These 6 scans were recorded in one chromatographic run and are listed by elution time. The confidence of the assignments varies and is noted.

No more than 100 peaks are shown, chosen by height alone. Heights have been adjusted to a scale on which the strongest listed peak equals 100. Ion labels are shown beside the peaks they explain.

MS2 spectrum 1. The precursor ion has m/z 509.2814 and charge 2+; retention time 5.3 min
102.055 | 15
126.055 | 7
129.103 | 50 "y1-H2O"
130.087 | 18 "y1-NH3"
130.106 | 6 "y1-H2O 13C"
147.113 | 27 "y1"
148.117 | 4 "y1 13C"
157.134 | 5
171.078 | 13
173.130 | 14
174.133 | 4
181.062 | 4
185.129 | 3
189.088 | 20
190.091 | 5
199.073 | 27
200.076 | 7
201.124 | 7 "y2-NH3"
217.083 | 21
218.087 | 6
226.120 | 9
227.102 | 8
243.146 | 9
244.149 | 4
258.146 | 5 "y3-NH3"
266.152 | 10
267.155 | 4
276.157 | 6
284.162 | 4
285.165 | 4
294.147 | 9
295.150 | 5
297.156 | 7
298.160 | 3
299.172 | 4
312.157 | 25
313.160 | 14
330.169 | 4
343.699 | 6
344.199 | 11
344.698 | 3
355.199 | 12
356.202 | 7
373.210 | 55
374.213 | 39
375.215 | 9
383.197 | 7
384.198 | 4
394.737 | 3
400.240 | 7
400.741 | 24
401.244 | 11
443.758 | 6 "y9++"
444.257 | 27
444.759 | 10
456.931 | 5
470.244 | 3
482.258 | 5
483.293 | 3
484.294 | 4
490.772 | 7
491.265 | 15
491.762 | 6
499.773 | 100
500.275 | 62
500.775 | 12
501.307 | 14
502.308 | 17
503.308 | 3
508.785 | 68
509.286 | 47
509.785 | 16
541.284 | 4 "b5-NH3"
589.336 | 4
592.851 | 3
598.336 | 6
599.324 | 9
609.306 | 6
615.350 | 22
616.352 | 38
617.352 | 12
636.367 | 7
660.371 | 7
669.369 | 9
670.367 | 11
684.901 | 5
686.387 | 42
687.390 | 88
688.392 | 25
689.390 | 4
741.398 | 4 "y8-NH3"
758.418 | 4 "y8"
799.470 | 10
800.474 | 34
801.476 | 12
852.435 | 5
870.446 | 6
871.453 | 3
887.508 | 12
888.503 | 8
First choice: MKQAVANGAK
P(correct): 65%
Also possible: other, probability 35%

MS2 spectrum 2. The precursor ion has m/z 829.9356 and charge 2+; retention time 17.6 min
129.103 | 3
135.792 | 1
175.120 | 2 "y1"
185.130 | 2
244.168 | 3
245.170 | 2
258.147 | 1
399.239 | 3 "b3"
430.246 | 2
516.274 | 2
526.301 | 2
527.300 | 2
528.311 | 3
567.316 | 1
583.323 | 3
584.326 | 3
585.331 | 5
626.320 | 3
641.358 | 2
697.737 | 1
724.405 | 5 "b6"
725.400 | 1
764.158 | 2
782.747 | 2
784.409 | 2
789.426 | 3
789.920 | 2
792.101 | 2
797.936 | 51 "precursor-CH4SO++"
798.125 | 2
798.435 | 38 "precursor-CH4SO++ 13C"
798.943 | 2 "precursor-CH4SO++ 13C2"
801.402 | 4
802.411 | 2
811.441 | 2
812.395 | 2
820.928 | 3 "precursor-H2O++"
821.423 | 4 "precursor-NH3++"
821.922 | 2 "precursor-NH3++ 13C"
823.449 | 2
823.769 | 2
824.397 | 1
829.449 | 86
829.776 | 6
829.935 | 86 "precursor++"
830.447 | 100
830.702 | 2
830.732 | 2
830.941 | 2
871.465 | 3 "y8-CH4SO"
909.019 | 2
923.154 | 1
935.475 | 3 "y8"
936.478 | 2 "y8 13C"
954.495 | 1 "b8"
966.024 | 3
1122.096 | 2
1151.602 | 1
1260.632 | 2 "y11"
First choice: RIEPLDTEAM[+15.9949]AQIR
P(correct): 90%
Elemental formula: C69H119N21O24S
Bonds covered: 4 of 13
Protein's organism: Acididesulfobacillus acetoxydans

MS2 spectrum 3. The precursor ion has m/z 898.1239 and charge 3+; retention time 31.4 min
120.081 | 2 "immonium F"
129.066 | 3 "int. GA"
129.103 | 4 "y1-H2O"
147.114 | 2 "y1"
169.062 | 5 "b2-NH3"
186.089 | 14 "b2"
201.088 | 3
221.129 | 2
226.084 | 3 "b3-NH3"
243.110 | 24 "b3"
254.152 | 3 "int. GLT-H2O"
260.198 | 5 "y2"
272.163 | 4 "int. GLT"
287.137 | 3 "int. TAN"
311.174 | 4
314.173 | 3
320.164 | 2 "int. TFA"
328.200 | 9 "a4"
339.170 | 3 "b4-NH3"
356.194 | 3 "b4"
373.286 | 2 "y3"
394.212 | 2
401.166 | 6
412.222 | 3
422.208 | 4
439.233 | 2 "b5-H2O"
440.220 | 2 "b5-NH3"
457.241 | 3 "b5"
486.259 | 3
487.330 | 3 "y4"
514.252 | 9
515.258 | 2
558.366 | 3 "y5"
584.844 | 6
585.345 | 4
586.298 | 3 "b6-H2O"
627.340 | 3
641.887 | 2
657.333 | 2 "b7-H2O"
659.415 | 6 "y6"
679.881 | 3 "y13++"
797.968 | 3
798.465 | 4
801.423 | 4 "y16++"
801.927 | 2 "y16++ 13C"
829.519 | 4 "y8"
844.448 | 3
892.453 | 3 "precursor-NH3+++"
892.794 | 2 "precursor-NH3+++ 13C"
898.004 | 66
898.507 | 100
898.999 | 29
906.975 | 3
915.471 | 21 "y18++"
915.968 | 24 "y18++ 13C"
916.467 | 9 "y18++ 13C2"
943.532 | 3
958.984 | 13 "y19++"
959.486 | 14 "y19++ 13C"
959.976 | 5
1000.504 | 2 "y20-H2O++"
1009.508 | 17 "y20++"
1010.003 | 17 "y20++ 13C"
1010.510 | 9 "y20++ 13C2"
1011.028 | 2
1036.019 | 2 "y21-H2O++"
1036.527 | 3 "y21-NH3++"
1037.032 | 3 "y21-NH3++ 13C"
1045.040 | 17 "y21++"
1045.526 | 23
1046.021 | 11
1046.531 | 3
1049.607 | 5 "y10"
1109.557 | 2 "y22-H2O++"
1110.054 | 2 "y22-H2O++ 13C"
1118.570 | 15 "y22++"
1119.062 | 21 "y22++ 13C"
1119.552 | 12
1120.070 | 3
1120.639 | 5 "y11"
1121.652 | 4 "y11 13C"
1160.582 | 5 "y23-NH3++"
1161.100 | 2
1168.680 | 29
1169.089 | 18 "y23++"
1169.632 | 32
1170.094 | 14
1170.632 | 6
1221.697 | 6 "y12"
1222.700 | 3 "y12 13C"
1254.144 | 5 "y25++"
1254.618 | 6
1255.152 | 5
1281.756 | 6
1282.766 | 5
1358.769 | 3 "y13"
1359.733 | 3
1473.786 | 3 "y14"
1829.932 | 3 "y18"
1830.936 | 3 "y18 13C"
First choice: GQGLTFATSPMGADHTAGYAVTANILK
P(correct): 99%
Elemental formula: C118H186N32O38S
Bonds covered: 21 of 26
Protein's organism: Acididesulfobacillus acetoxydans
Probable co-eluting peptide: AEAEILPKVEELAGVAR (2+, m/z 898.01): b2 201.088; b4 401.166; b5 514.252; b6 627.340; y9 943.532; y11 1168.680; y12 1281.756

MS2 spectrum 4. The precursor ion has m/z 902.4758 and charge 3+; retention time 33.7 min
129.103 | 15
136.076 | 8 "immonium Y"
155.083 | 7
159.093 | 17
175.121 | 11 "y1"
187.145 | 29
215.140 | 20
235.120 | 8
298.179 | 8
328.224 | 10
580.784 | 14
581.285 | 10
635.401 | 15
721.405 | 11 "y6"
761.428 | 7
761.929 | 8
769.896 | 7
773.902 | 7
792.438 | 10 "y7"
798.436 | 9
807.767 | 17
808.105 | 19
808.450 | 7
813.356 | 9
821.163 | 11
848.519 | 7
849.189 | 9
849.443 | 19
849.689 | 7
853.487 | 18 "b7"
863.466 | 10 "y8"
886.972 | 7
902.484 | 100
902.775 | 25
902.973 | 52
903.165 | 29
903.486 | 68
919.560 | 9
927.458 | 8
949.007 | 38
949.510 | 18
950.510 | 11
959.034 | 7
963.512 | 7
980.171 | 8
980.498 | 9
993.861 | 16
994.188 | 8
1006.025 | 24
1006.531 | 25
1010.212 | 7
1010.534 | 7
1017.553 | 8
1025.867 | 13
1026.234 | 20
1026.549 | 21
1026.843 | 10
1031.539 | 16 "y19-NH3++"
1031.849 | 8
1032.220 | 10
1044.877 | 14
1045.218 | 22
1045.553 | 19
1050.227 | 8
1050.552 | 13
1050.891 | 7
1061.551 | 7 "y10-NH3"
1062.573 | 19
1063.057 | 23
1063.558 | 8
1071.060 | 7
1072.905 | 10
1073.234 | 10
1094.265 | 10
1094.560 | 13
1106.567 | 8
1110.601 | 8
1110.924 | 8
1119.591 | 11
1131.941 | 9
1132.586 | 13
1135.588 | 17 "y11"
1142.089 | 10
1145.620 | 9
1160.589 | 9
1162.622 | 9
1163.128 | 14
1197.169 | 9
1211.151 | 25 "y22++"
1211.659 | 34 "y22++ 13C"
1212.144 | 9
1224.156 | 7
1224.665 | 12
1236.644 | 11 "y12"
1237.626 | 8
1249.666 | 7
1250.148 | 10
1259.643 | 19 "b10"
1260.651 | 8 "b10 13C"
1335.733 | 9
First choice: QRVENLLYQDPLTGQSAATFANIR
P(correct): 90%
Elemental formula: C118H189N35O38
Bonds covered: 9 of 23
Protein's organism: Acididesulfobacillus acetoxydans

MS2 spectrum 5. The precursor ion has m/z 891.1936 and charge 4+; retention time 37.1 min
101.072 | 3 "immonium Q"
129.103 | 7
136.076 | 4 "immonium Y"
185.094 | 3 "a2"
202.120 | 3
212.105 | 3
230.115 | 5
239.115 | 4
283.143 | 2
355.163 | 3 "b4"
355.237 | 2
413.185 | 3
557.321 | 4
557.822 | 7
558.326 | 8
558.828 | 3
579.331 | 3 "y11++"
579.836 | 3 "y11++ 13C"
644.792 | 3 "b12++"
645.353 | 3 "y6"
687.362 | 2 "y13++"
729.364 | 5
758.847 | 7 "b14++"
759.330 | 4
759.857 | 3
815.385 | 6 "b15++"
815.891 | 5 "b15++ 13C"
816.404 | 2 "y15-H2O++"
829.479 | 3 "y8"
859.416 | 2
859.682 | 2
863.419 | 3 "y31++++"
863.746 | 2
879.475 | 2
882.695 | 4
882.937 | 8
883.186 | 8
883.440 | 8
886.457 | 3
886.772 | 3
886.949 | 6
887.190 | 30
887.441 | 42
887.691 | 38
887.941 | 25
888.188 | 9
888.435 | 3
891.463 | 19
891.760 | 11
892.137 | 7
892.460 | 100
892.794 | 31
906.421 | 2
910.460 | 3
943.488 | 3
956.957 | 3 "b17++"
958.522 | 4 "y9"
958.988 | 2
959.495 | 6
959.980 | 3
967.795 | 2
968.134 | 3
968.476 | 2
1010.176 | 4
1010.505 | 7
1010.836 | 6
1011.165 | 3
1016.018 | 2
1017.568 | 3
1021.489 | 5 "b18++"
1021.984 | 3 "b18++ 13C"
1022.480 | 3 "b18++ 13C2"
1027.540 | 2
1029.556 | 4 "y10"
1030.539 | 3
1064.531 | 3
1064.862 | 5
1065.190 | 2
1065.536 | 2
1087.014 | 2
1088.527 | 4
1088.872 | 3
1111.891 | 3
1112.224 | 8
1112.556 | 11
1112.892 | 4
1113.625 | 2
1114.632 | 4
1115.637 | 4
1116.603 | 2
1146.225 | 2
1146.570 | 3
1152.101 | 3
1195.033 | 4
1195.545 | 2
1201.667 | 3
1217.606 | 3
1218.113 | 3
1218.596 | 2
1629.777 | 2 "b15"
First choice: [-17.0265]-QTAAYGHFGRTDLDLPWEM[+15.9949]TDKAEALKEQAGL
P(correct): 90%
Elemental formula: C157H237N41O52S
Bonds covered: 13 of 31
Protein's organism: Acididesulfobacillus acetoxydans

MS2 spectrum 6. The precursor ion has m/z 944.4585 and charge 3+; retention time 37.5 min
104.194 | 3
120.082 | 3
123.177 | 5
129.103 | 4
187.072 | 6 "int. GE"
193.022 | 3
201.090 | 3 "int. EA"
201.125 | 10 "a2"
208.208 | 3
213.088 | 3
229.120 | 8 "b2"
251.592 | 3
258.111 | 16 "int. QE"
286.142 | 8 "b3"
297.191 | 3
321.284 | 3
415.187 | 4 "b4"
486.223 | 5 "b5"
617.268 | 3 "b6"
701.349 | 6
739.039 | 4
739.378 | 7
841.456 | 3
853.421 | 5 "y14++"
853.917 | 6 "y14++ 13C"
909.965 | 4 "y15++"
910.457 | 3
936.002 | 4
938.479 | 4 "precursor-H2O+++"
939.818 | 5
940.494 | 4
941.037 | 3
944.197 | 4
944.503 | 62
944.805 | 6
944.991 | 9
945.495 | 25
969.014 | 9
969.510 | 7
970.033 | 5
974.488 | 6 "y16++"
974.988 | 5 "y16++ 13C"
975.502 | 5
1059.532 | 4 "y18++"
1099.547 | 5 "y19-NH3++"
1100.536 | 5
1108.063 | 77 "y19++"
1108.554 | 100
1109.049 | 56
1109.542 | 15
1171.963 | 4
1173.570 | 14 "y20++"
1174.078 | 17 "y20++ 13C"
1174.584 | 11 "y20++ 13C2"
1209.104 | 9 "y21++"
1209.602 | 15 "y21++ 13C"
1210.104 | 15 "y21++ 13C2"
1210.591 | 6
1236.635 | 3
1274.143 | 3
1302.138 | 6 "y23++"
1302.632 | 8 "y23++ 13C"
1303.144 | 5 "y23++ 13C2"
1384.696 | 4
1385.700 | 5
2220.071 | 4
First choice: DLGEAMPGLEISTIAENQRMQERGW
P(correct): 90%
Elemental formula: C119H191N35O41S2
Bonds covered: 9 of 24
Protein's organism: Acididesulfobacillus acetoxydans

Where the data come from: Organism(s): Acididesulfobacillus acetoxydans. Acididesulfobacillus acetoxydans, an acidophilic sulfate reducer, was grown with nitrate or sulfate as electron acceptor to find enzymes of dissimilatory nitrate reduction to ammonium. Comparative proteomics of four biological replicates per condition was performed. Experimental condition: strain: DSM 29876; material: cells; medium: anoxic basal medium with glycerol and yeast extract; time: mid-exponential phase; treatment: sulfate as electron acceptor (20 mM sulfate). Protein cleavage by trypsin. Fragmentation by HCD; spectra measured on Orbitrap Exploris 480.